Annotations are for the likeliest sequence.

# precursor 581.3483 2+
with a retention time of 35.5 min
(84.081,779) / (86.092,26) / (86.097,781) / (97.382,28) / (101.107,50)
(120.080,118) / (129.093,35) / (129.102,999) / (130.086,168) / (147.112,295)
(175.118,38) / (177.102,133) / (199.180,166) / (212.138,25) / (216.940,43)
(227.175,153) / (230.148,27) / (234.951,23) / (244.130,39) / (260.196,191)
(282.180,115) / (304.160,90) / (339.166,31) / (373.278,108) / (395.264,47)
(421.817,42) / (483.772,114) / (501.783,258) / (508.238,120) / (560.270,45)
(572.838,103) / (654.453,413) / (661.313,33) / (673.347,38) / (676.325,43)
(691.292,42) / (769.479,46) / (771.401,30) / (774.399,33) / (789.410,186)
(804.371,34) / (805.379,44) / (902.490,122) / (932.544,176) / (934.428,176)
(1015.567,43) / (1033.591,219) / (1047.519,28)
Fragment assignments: 147.11 -> y1; 260.20 -> y2; 373.28 -> y3; 654.45 -> y6; 769.48 -> y7; 932.54 -> y8; 1033.59 -> y9; 230.15 -> b2; 508.24 -> b4; 676.33 -> b6; 789.41 -> b7; 902.49 -> b8; 1015.57 -> b9; 129.10 -> y1-H2O; 130.09 -> y1-NH3; 212.14 -> b2-H2O; 771.40 -> b7-H2O; 101.11 -> a1; 572.84 -> prec-NH3²⁺; 199.18 -> int(II-CO); 227.18 -> int(II); 282.18 -> int(PAI); 395.26 -> int(PAII); 84.08 -> immonium K-NH3; 86.10 -> immonium L/I
Peptide: KTYDPAIILK
Posterior probability: 99%
Molecular formula: C55H92N12O15
Explained intensity: 78%
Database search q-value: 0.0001
Source protein: KRR1 small subunit processome component (KRR1, P25586)
Protein's organism: Saccharomyces cerevisiae
Order not fixed by the main ion series: P5-A6

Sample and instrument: The sample material stems from Saccharomyces cerevisiae. Experimental condition: strain: BY4741; material: cells; genotype: NAT3-protein A tagged; treatment: bait Nat3p (NatB); extract: IgG affinity purification of translating ribosomes (sel-TRAP). Digestion enzyme: trypsin. Note that the data were acquired on Q Exactive with HCD fragmentation.